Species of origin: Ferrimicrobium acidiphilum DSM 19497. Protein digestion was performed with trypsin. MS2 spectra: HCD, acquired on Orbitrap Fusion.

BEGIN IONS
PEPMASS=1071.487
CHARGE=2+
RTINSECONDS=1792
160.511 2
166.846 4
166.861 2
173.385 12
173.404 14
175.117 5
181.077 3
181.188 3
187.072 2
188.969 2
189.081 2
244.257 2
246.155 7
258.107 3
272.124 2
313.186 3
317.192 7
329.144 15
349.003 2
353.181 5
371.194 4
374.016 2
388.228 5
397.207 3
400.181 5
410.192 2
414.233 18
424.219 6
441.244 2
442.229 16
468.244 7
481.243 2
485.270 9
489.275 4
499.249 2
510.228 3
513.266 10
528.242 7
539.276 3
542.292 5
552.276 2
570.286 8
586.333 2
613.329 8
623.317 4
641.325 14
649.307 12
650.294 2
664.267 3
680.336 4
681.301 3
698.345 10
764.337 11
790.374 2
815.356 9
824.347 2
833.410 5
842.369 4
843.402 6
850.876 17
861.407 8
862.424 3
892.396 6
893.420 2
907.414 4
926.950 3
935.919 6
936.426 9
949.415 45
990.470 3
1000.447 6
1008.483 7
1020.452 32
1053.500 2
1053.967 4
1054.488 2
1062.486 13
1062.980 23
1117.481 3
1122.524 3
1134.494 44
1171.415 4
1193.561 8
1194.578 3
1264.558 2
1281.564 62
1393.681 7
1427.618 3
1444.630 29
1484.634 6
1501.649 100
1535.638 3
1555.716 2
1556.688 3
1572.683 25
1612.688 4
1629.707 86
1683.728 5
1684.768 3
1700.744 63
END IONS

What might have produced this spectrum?
AAEGIAGAGYFNAGQDC(+57.02)TAAAR (firm, 99%)

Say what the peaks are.
175.117 y1, 246.155 y2, 317.192 y3, 388.228 y4, 489.275 y5, 649.307 y6, 764.337 y7, 892.396 y8, 949.415 y9, 1020.452 y10, 1134.494 y11, 1281.564 y12, 1444.630 y13, 1501.649 y14, 1572.683 y15, 1629.707 y16, 815.356 y16++, 1700.744 y17, 850.876 y17++, 907.414 y18++, 935.919 y19++, 1000.447 y20++, 272.124 b3, 329.144 b4, 442.229 b5, 513.266 b6, 570.286 b7, 641.325 b8, 698.345 b9, 861.407 b10, 1008.483 b11, 1122.524 b12, 1193.561 b13, 1117.481 y11-NH3, 1484.634 y14-NH3, 1612.688 y16-NH3, 1683.728 y17-NH3, 842.369 y17-NH3++, 424.219 b5-H2O, 552.276 b7-H2O, 623.317 b8-H2O, 680.336 b9-H2O, 843.402 b10-H2O, 990.470 b11-H2O, 414.233 a5, 485.270 a6, 542.292 a7, 613.329 a8, 833.410 a10, 1062.486 precursor-H2O++, 1062.980 precursor-NH3++, 187.072 EG internal, 258.107 AEG internal, 313.186 IAGA internal, 371.194 AEGI internal, 936.426 y19++ M+1

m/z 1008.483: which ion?
Peak at m/z 1008.483, assigned b11: the first 11 residues (AAEGIAGAGYF), charge 1+.

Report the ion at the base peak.
That's y14 at m/z 1501.649, in other words the last 14 residues (GYFNAGQDCTAAAR), charge 1+.

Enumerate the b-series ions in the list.
b3, b4, b5, b6, b7, b8, b9, b10, b11, b12 and b13.